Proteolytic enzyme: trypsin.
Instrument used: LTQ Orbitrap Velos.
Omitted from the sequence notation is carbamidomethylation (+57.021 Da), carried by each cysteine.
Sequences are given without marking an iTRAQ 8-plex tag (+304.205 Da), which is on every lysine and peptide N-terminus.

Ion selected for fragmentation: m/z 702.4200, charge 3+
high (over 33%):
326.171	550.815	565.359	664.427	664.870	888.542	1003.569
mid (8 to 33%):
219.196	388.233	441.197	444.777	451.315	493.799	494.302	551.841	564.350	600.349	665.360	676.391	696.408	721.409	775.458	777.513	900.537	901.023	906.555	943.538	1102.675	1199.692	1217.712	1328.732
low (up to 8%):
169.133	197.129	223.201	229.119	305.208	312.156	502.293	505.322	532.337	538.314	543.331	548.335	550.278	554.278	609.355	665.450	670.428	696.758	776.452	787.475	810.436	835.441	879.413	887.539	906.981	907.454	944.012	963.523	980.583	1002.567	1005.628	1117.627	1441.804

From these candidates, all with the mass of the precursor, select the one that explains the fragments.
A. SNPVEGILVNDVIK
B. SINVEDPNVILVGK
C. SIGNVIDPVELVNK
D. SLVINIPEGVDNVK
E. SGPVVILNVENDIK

C. In terms of matched b and y ions, the counts are 1 for A, 2 for B, 18 for C, 4 for D and 1 for E.

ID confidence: near certain
Fragment ions:
169.133 internal PV-CO
197.129 internal PV
229.119 internal ID
312.156 internal DPV
326.171 internal IDP
441.197 internal DPVE
444.777 y_5-H2O++
451.315 y_1
505.322 b_2
543.331 y_7-NH3++
548.335 y_2-NH3
551.841 y_7++
565.359 y_2
600.349 y_8-H2O++
609.355 y_8++
664.427 y_3
676.391 b_4
696.408 prec-H2O+++
775.458 b_5
777.513 y_4
888.542 b_6
906.555 y_5
1003.569 b_7
1005.628 y_6
1102.675 y_7
1199.692 b_9
1217.712 y_8
1328.732 b_10
1441.804 b_11